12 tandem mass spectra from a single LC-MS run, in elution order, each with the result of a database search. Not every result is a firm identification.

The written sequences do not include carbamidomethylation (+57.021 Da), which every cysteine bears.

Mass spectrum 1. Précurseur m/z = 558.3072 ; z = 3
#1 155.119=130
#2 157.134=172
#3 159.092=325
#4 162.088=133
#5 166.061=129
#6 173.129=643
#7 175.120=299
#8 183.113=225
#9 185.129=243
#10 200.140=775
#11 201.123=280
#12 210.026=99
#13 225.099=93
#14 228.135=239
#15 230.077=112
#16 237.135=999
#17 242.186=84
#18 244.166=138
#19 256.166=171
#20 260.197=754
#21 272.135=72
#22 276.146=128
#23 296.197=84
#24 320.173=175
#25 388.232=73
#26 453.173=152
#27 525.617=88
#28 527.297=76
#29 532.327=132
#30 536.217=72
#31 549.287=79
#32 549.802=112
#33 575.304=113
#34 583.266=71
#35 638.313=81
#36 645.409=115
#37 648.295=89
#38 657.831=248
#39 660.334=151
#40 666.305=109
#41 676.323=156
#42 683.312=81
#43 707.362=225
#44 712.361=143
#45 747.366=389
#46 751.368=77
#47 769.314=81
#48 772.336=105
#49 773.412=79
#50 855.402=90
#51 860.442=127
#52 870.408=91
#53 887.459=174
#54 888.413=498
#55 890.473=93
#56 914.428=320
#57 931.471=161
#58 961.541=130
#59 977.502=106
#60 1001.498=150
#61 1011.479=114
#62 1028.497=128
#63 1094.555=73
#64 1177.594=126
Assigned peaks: [(260.197, "y_2"), (575.304, "y_5"), (712.361, "y_6"), (1028.497, "y_9"), (237.135, "b_2"), (320.173, "b_3"), (532.327, "b_5"), (645.409, "b_6"), (961.541, "b_9"), (549.802, "b_10++"), (707.362, "b_13++"), (242.186, "y_2-H2O"), (1011.479, "y_9-NH3"), (296.197, "internal T[Dehydrated]VL"), (453.173, "internal HAED")]
Assignment: VHT[Dehydrated]VLISTQHAEDIK [strong, 85%] / anything else [very weak, 15%]
Formula: C74H121N21O23
Error: +3.2 ppm
Intensity explained: 29%

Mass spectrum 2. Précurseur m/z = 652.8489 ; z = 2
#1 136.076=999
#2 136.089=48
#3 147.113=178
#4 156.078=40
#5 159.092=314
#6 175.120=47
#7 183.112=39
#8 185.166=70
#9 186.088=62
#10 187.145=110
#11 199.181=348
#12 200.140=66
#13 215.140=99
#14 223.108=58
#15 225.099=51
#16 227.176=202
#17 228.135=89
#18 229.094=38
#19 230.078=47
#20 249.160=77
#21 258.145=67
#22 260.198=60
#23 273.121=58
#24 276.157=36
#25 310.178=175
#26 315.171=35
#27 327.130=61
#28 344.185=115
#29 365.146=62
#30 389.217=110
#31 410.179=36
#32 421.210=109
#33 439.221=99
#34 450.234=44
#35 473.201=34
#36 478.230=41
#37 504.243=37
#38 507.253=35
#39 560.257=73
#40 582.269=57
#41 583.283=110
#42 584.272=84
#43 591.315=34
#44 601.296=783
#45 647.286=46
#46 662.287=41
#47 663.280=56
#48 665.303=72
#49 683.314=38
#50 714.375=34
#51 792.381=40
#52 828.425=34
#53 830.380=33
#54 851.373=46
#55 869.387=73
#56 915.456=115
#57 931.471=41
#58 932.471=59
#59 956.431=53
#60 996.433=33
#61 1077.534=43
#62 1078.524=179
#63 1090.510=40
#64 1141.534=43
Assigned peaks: [(147.113, "y_1"), (389.217, "y_3"), (504.243, "y_4"), (601.296, "y_5"), (714.375, "y_6"), (828.425, "y_7"), (915.456, "y_8"), (1078.524, "y_9"), (227.176, "b_2"), (591.315, "b_5"), (258.145, "y_2-NH3"), (584.272, "y_5-NH3"), (199.181, "a_2"), (200.140, "internal NI-CO"), (228.135, "internal NI"), (230.078, "internal N[Deamidated]N"), (327.130, "internal PN[Deamidated]N"), (365.146, "internal YSN"), (478.230, "internal LYSN"), (136.076, "imm(Y)")]
Assignment: ILYSNIPN[Deamidated]NQK [moderate, 75%] / ILYSNIPNNQ[Deamidated]K [very weak, 20%]

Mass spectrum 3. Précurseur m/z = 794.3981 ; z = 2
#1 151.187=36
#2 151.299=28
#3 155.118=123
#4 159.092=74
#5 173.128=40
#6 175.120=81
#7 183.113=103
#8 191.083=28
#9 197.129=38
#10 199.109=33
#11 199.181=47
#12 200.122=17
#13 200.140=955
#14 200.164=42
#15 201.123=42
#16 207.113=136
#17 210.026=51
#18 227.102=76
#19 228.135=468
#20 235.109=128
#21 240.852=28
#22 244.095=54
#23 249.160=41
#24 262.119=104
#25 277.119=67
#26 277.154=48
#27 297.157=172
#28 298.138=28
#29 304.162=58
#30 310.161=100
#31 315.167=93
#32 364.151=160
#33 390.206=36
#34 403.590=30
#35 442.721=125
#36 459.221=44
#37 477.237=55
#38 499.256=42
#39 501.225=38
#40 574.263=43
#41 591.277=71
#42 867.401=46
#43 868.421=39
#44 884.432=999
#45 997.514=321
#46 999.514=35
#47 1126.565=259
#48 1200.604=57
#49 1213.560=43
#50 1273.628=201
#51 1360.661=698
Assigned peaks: [(175.120, "y_1"), (304.162, "y_2"), (884.432, "y_5"), (442.721, "y_5++"), (997.514, "y_6"), (499.256, "y_6++"), (1126.565, "y_7"), (1273.628, "y_8"), (1360.661, "y_9"), (228.135, "b_2"), (315.167, "b_3"), (591.277, "b_5"), (867.401, "y_5-NH3"), (297.157, "b_3-H2O"), (298.138, "b_3-NH3"), (200.140, "a_2"), (173.128, "internal IS-CO"), (183.113, "internal IS-H2O"), (201.123, "internal IS"), (207.113, "internal SF-CO"), (235.109, "internal SF"), (277.119, "internal FE"), (364.151, "internal SFE"), (390.206, "internal FEL"), (477.237, "internal ISFE")]
Assignment: NISFELPK[Biotin]EER [strong, 90%]
Formula: C70H110N18O22S
Error: +3.4 ppm
Intensity explained: 81%

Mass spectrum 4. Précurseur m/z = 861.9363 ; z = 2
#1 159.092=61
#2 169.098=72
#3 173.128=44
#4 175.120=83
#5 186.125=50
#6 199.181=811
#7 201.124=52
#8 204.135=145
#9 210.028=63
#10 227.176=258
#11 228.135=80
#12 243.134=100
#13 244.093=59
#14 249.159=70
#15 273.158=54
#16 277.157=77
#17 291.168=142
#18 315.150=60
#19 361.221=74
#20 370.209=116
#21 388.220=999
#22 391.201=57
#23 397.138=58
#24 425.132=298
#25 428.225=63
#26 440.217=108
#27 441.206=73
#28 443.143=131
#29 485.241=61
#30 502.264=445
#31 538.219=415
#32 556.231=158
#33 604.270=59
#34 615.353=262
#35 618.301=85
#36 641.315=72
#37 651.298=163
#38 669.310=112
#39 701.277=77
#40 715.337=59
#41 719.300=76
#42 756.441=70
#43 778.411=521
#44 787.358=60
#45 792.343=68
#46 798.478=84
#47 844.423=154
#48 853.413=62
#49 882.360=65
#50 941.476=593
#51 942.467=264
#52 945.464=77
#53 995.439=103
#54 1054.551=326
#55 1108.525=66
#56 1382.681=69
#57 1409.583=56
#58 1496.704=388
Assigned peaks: [(204.135, "y_2"), (291.168, "y_3"), (388.220, "y_4"), (502.264, "y_5"), (615.353, "y_6"), (778.411, "y_7"), (941.476, "y_8"), (1054.551, "y_9"), (1496.704, "y_13"), (227.176, "b_2"), (669.310, "b_6"), (945.464, "b_8"), (1108.525, "b_9"), (186.125, "y_2-H2O"), (273.158, "y_3-H2O"), (370.209, "y_4-H2O"), (485.241, "y_5-NH3"), (651.298, "b_6-H2O"), (199.181, "a_2"), (641.315, "a_6"), (228.135, "internal LN"), (249.159, "internal LY-CO"), (277.157, "internal LY"), (391.201, "internal YLN"), (440.217, "internal LYY"), (443.143, "internal DN[Ammonia-loss]ET")]
Assignment: LLDN[Ammonia-loss]ETLYYLNPSGK [moderate, 70%] / anything else [very weak, 30%]

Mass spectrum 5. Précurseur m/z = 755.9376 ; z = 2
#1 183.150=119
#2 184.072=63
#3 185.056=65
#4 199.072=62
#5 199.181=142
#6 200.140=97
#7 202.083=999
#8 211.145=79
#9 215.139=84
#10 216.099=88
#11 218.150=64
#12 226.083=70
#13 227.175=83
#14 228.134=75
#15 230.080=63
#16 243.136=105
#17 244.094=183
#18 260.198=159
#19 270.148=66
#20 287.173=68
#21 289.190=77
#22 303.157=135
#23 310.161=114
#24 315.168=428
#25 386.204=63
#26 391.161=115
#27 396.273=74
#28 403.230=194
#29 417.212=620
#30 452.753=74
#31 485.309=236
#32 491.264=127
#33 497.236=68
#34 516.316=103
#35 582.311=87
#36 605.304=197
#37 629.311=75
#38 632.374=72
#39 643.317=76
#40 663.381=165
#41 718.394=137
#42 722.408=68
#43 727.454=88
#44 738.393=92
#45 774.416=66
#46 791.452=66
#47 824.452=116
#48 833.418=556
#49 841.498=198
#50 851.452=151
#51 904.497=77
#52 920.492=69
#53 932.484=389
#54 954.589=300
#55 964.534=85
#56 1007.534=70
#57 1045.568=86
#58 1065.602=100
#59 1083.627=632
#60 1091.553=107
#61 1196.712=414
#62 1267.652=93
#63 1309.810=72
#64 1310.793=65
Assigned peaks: [(260.198, "y_2"), (727.454, "y_4"), (841.498, "y_5"), (954.589, "y_6"), (1083.627, "y_7"), (1196.712, "y_8"), (202.083, "b_2"), (315.168, "b_3"), (184.072, "b_2-H2O"), (185.056, "b_2-NH3"), (287.173, "a_3"), (582.311, "internal LNK[Biotin]")]
Assignment: SNIIELNK[Biotin]LLK [strong, 90%]
Formula: C68H119N17O19S
Error: +1.2 ppm
Intensity explained: 35%

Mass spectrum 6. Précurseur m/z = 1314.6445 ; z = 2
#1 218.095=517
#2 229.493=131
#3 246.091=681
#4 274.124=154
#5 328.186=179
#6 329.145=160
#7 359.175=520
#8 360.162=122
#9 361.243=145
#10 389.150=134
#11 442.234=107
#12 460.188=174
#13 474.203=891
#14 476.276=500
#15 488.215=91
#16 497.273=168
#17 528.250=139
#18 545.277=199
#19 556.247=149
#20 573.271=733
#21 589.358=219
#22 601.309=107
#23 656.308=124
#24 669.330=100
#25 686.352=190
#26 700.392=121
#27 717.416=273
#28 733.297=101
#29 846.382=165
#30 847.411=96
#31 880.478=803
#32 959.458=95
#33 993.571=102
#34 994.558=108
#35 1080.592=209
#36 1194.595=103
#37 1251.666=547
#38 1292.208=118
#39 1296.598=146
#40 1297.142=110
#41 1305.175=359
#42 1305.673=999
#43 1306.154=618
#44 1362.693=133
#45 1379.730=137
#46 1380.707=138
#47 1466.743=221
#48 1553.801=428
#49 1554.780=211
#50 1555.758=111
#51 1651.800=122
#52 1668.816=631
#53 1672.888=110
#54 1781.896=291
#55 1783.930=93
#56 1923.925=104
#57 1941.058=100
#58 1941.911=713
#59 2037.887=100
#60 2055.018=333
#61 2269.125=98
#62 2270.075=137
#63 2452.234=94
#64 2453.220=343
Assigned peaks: [(361.243, "y_3"), (476.276, "y_4"), (589.358, "y_5"), (717.416, "y_6"), (880.478, "y_7"), (993.571, "y_8"), (1080.592, "y_9"), (1251.666, "y_11"), (1379.730, "y_12"), (1466.743, "y_13"), (1553.801, "y_14"), (1668.816, "y_15"), (1781.896, "y_16"), (1941.911, "y_17"), (2055.018, "y_18"), (2269.125, "y_20"), (246.091, "b_2"), (359.175, "b_3"), (474.203, "b_4"), (573.271, "b_5"), (686.352, "b_6"), (846.382, "b_7"), (959.458, "b_8"), (700.392, "y_6-NH3"), (1362.693, "y_12-NH3"), (1651.800, "y_15-NH3"), (1923.925, "y_17-H2O"), (556.247, "b_5-NH3"), (669.330, "b_6-NH3"), (218.095, "a_2"), (545.277, "a_5"), (274.124, "internal IC"), (328.186, "internal IDV"), (360.162, "internal MID"), (389.150, "internal CID"), (488.215, "internal DVIC")]
Assignment: NMIDVICIDSSQGNSIYQIDTIK isolated at M+1 [very strong, 99%]
Formula: C111H183N29O40S2
Intensity explained: 68%

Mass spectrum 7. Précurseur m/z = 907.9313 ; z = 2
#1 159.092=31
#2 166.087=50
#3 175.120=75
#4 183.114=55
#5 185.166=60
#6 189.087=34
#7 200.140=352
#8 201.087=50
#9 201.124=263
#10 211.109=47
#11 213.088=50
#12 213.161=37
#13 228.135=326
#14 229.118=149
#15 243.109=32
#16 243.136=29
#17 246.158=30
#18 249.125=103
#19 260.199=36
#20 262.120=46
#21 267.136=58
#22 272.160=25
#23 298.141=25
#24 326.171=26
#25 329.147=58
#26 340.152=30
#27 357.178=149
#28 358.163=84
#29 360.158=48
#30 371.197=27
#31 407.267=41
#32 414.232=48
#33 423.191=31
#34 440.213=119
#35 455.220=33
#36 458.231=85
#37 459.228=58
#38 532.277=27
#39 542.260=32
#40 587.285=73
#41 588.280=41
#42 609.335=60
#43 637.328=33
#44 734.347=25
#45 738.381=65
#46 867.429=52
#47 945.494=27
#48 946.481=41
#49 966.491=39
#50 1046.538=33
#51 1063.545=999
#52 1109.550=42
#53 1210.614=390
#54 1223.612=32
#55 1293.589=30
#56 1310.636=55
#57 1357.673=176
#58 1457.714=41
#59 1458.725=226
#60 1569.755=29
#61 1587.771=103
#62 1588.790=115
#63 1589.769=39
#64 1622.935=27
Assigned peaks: [(260.199, "y_2"), (407.267, "y_3"), (945.494, "y_7"), (229.118, "b_2"), (358.163, "b_3"), (211.109, "b_2-H2O"), (340.152, "b_3-H2O"), (201.124, "a_2")]
Assignment: DLEFSNYNYNFFIK isolated at M+1 [very weak, 35%] / DLEFSNYN[Deamidated]YNFFIK [very weak, 10%] / DLEFSNYNYN[Deamidated]FFIK [very weak, 5%] / anything else [weak, 50%]

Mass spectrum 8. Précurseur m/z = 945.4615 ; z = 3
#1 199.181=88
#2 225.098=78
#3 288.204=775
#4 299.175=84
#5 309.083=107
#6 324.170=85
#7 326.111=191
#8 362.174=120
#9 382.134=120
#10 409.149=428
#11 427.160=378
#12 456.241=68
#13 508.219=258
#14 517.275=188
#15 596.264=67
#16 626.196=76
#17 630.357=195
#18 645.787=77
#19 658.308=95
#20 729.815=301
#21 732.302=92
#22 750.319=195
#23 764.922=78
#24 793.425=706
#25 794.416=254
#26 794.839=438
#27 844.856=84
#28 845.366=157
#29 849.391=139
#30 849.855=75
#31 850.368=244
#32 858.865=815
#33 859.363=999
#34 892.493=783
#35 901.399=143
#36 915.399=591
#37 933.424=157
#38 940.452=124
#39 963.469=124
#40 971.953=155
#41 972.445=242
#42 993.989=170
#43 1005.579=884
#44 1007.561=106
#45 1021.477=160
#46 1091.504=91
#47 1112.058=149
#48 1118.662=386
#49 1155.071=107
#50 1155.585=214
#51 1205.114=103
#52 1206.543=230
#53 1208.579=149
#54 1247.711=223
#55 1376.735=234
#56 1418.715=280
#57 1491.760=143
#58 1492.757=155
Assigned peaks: [(288.204, "y_2"), (517.275, "y_4"), (630.357, "y_5"), (793.425, "y_6"), (892.493, "y_7"), (1005.579, "y_8"), (1118.662, "y_9"), (1247.711, "y_10"), (1376.735, "y_11"), (1491.760, "y_12"), (1155.071, "y_19++"), (326.111, "b_3"), (427.160, "b_4"), (750.319, "b_7"), (849.391, "b_8"), (1091.504, "b_10"), (1206.543, "b_11"), (729.815, "b_13++"), (858.865, "b_15++"), (915.399, "b_16++"), (971.953, "b_17++"), (1021.477, "b_18++"), (309.083, "b_3-NH3"), (409.149, "b_4-H2O"), (508.219, "b_5-H2O"), (732.302, "b_7-H2O"), (849.855, "b_15-H2O++"), (225.098, "internal SH"), (324.170, "internal VSH"), (382.134, "internal EDH"), (859.363, "b_15++ isotope"), (1492.757, "y_12 isotope")]
Assignment: N[Ammonia-loss]NNTVSHVIEDHDEEILVYLNDIR [very weak, 25%] / NN[Ammonia-loss]NTVSHVIEDHDEEILVYLNDIR [very weak, 25%] / NNN[Ammonia-loss]TVSHVIEDHDEEILVYLNDIR [very weak, 25%] / anything else [very weak, 25%]

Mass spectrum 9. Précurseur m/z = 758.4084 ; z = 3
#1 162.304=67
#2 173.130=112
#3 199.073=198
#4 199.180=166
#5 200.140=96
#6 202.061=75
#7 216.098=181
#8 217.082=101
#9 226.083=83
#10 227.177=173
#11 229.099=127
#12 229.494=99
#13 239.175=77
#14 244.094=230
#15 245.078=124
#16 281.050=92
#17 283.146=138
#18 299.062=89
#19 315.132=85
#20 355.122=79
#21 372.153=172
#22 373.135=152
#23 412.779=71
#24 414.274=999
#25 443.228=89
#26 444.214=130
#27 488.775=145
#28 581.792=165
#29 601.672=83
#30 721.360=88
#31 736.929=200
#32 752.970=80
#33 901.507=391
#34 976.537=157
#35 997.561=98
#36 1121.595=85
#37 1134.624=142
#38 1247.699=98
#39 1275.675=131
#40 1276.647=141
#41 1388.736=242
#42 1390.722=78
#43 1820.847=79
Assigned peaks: [(414.274, "y_4"), (1134.624, "y_10"), (901.507, "y_16++"), (244.094, "b_2"), (315.132, "b_3"), (372.153, "b_4"), (226.083, "b_2-H2O"), (355.122, "b_4-NH3"), (216.098, "a_2"), (199.180, "internal LL-CO"), (227.177, "internal LL")]
Assignment: NEAGVPMVNLLHNENIIPGIK isolated at M+1 [moderate, 75%] / N[Deamidated]EAGVPMVNLLHNENIIPGIK [very weak, 5%] / anything else [very weak, 20%]

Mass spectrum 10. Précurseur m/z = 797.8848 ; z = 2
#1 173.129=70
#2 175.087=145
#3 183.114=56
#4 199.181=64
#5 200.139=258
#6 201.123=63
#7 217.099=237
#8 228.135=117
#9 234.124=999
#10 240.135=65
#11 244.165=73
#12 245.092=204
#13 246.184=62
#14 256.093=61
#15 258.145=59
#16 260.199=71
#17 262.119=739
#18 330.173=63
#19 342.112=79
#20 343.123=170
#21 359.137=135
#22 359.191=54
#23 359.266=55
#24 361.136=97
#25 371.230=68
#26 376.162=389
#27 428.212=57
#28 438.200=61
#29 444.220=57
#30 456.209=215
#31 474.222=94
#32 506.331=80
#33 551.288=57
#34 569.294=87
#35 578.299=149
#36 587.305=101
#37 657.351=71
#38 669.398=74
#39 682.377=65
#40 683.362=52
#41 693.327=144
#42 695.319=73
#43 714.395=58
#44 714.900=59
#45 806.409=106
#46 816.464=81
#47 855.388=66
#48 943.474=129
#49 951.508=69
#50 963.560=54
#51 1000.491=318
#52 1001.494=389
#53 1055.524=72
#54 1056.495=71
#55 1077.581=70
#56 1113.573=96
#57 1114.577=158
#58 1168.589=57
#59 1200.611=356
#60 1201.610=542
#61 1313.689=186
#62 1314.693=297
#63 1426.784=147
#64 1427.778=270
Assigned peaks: [(246.184, "y_2"), (359.266, "y_3"), (506.331, "y_4"), (669.398, "y_5"), (816.464, "y_6"), (1077.581, "y_8")]
Assignment: SN[Deamidated]GSGNNFFYFLVK [moderate, 65%] / anything else [very weak, 35%]

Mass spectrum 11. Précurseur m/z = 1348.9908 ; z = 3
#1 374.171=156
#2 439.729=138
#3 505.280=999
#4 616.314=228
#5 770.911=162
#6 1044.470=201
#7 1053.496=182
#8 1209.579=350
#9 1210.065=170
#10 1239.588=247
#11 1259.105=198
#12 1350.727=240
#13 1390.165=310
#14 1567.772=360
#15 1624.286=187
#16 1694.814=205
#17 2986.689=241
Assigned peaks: [(505.280, "y_4"), (1053.496, "y_8"), (1239.588, "y_10"), (1209.579, "y_21++"), (1259.105, "y_22++"), (1390.165, "y_24++"), (1567.772, "y_27++"), (1624.286, "y_28++"), (374.171, "b_5"), (616.314, "y_5-NH3")]
Assignment: SSGAAFNYLNQIYVVGGIDNEHN[Deamidated]ILDSVEQYQPFNK [weak, 40%] / SSGAAFNYLNQIYVVGGIDN[Deamidated]EHNILDSVEQYQPFNK [weak, 40%] / anything else [very weak, 20%]

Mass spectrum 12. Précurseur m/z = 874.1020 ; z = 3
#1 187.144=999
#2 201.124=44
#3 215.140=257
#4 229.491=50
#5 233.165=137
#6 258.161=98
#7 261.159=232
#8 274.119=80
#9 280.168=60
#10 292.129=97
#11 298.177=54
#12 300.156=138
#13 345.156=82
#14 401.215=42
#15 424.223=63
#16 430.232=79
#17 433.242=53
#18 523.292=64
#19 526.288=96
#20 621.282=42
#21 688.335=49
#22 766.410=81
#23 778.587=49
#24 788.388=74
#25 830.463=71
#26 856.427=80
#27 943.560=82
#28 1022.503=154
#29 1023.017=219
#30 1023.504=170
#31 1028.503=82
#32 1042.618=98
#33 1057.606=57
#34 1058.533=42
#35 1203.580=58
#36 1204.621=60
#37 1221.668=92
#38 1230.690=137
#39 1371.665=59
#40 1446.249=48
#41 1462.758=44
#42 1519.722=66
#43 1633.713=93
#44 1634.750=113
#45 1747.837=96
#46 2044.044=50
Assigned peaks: [(261.159, "y_2"), (424.223, "y_3"), (523.292, "y_4"), (766.410, "y_6"), (1028.503, "y_8"), (1371.665, "y_11"), (1633.713, "y_13"), (1022.503, "y_17++"), (1203.580, "y_21++"), (215.140, "b_2"), (621.282, "y_5-NH3"), (401.215, "b_4-H2O"), (187.144, "a_2"), (201.124, "internal SL"), (274.119, "internal FGS-H2O"), (280.168, "internal PSL-H2O"), (292.129, "internal FGS"), (298.177, "internal PSL"), (526.288, "internal PSLLD")]
Assignment: TIFGSAPSLLDFDEVFDKDVYNK [strong, 90%]
Formula: C121H178N26O39
Error: +3.7 ppm
Intensity explained: 53%

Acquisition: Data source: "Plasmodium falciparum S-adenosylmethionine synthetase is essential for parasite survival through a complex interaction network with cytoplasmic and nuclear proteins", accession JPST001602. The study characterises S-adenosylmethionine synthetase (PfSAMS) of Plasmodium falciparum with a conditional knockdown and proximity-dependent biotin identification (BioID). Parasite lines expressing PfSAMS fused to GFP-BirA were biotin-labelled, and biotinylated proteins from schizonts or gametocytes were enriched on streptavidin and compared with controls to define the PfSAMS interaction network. Proteolysis: trypsin. The method of fragmentation was HCD.